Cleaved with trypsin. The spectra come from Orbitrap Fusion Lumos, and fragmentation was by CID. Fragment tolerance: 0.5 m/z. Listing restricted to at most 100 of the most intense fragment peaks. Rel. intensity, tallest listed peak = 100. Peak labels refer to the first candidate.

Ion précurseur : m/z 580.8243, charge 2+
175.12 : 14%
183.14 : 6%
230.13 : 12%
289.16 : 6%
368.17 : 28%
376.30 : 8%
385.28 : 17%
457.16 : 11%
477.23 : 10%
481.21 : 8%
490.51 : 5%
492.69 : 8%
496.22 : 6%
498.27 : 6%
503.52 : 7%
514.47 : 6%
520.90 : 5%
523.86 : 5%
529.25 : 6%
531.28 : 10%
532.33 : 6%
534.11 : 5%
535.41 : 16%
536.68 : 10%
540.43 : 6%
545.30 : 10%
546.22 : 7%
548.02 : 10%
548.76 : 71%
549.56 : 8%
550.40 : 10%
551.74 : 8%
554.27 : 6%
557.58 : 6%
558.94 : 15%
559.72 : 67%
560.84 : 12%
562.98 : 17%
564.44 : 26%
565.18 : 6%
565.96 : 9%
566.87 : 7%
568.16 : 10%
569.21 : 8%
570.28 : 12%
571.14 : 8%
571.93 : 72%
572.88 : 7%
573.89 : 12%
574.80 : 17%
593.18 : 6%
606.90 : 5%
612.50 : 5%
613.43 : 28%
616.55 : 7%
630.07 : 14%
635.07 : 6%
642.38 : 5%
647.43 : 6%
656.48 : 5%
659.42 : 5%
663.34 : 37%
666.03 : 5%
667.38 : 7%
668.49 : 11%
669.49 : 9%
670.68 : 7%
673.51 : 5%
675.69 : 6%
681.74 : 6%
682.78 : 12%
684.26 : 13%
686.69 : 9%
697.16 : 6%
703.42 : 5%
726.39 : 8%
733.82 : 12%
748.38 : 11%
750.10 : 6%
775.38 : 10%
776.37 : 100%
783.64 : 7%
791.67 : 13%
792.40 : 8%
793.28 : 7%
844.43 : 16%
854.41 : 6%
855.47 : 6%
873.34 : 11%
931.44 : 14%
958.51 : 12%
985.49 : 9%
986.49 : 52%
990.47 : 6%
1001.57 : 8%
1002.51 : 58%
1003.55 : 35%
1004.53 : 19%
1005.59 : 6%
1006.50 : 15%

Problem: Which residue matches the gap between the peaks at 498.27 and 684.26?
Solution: A difference of 185.99 is observed; it matches tryptophan (W), residue mass 186.08.

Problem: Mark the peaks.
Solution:
y1 +R: 175.12
y3 +PL: 385.28
y4 +L: 498.27
y5 +W: 684.26
y6 +C(cam): 844.43
b2 +(tmt)-SC(cam): 477.23
b3 +W: 663.34
b4 +L: 776.37
b5 +P: 873.34
b6 +L: 986.49
y3-17: 368.17
y5-17: 667.38
b5-18: 855.47
a1: 289.16
a4: 748.38
a6: 958.51
prec-18^2: 571.93

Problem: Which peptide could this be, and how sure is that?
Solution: (tmt)-SC(cam)WLPLR
Estimated confidence: high, 99%

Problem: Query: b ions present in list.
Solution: b2, b3, b4, b5 and b6.

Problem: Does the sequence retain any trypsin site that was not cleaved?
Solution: No.

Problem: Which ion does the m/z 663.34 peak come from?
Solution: The peak at m/z 663.34 is b3: the first 3 residues (SCW), charge 1+.

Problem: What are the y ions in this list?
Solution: y1, y3, y4, y5 and y6.